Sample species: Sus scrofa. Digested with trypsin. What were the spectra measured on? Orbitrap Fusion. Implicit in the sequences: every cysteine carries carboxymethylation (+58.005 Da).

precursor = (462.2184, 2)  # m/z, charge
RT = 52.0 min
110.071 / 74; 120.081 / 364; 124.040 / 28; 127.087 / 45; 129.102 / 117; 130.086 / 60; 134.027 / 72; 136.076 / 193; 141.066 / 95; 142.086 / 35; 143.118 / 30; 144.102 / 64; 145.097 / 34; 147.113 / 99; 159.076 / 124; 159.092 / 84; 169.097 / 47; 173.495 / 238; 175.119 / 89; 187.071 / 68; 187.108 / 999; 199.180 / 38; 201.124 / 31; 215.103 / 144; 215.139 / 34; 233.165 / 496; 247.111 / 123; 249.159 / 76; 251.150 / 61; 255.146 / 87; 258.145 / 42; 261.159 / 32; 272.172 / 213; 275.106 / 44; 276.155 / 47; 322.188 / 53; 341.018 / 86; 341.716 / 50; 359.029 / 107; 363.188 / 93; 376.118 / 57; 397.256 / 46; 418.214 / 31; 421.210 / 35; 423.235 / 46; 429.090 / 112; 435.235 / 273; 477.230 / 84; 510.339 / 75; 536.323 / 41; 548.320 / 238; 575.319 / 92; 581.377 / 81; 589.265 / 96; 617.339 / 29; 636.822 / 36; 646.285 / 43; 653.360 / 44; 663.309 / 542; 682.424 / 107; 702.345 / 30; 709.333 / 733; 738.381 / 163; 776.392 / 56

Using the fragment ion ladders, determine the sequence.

In neutral form, the 2+ precursor at m/z 462.2184 has a mass of 922.422 Da.

y series, C-terminal residue first, counted from water plus a proton (19.018):
y1 175.119: +156.101 = R
y2 272.172: +97.053 = P
y3 435.235: +163.063 = Y
y4 548.320: +113.085 = L/I
y5 709.333: +161.013 = C(+58.01)
Difference between MH+ and the last y ion: 214.10 = a gap that fits D + V (order open)

b series, read from the N-terminus, beginning at a proton (1.007):
b2 215.103: +214.096 = a gap that fits D + V (order open)
b3 376.118: +161.015 = C(+58.01)

These steps get as far as <gap 214.096>CLYPR, leaving the gaps open. Each L may be isoleucine.

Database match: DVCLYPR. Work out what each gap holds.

214.096 Da is DV, whose residues add up to 214.095.
Total: 922.422 Da calculated, 922.422 Da from the precursor.

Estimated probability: 98%
Fragment ions: 175.119 y1, 272.172 y2, 435.235 y3, 548.320 y4, 709.333 y5, 215.103 b2, 376.118 b3, 255.146 y2-NH3, 187.108 a2, 136.076 immonium Y
Probable co-eluting peptide: FIWNSEK/2 at m/z 462.23, with 147.113 y1, 261.159 b2, 276.155 y2, 363.188 y3, 477.230 y4, 663.309 y5, 776.392 y6